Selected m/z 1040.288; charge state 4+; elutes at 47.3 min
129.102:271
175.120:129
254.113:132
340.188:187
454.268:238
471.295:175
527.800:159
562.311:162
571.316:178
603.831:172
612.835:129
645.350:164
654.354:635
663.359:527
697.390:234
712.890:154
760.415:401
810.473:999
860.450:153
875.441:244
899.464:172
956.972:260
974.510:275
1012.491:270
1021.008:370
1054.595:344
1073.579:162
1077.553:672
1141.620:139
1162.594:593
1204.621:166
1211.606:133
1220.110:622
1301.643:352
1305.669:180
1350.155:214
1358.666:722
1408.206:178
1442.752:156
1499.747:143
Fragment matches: 175.120 [y1+], 340.188 [internal PEL], 454.268 [b9++], 471.295 [b5+], 527.800 [b10++], 562.311 [b11-H2O++], 571.316 [b11++], 612.835 [b12-H2O++], 663.359 [b13-H2O++], 697.390 [b7+], 712.890 [b14-H2O++], 760.415 [y7+], 810.473 [b8+], 860.450 [b16++], 875.441 [y8+], 899.464 [y17++], 956.972 [y18++], 974.510 [y9+], 1012.491 [y19-NH3++], 1021.008 [y19++], 1054.595 [b10+], 1073.579 [y10+], 1077.553 [y20++], 1141.620 [b11+], 1162.594 [y22++], 1204.621 [y11+], 1211.606 [y23-NH3++], 1220.110 [y23++], 1301.643 [y24++], 1305.669 [y12+], 1350.155 [y25-NH3++], 1358.666 [y25++], 1408.206 [y26++], 1499.747 [y14+]
Likeliest peptide: LGTAKPELPFSTTVNYDGLLQDVQAGHTMVVDNGGILMR (0.99)
Calculated mass: 4157.0926 Da; Share of listed intensity explained: 87%; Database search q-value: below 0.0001; Order not fixed by the main ion series: L1-K5, P6-E7, G18-L19, V23-A25, G26-H27, N33-M38

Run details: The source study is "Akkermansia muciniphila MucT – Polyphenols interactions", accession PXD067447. The sample was prepared from Akkermansia muciniphila ATCC BAA-835. Enzyme: trypsin. How were the spectra acquired? On Orbitrap Exploris 480, using HCD.